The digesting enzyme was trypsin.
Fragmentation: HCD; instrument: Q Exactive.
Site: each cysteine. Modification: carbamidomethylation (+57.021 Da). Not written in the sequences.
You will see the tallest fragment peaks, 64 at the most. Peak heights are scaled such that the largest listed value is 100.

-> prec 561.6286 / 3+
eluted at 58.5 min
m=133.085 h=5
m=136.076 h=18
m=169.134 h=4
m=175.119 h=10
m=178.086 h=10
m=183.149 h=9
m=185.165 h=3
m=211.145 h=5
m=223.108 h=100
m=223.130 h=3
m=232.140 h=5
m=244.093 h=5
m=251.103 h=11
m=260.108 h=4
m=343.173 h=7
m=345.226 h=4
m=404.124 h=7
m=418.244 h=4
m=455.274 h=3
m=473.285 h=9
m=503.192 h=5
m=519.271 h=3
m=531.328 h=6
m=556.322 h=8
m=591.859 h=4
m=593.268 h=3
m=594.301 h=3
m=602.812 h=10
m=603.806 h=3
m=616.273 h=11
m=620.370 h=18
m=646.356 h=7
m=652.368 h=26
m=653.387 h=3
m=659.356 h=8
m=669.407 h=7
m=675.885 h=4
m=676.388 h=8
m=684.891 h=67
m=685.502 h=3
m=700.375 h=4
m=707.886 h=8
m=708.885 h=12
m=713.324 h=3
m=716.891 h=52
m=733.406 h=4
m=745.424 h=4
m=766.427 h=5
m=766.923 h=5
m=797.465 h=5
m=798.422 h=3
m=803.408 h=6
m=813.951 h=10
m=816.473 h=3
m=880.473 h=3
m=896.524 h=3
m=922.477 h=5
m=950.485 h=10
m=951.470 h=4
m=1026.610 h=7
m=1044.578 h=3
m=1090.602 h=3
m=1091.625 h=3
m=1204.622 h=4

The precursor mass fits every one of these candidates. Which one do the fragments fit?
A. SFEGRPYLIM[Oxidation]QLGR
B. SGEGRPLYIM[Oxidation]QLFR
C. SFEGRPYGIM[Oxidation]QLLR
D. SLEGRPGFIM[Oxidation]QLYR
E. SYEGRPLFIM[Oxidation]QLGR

Candidate E, SYEGRPLFIM[Oxidation]QLGR. Matched ions (b and y): 7 for A, 2 for B, 3 for C, 2 for D and 14 for E.

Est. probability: 99%
Peaks accounted for:
175.12  y1
232.14  y2
345.23  y3
473.29  y4
733.41  y6
880.47  y7
1090.60  y9
652.37  y11²⁺
716.89  y12²⁺
798.42  y13²⁺
251.10  b2
593.27  b5
803.41  b7
950.49  b8
455.27  y4-H2O
556.32  y5-CH4SO
669.41  y6-CH4SO
816.47  y7-CH4SO
1026.61  y9-CH4SO
620.37  y11-CH4SO²⁺
684.89  y12-CH4SO²⁺
707.89  y12-H2O²⁺
766.43  y13-CH4SO²⁺
223.11  a2
922.48  a8
183.15  PL-CO internal
211.15  PL internal
343.17  EGR internal
136.08  imm. Y
766.92  y13-CH4SO²⁺ iso1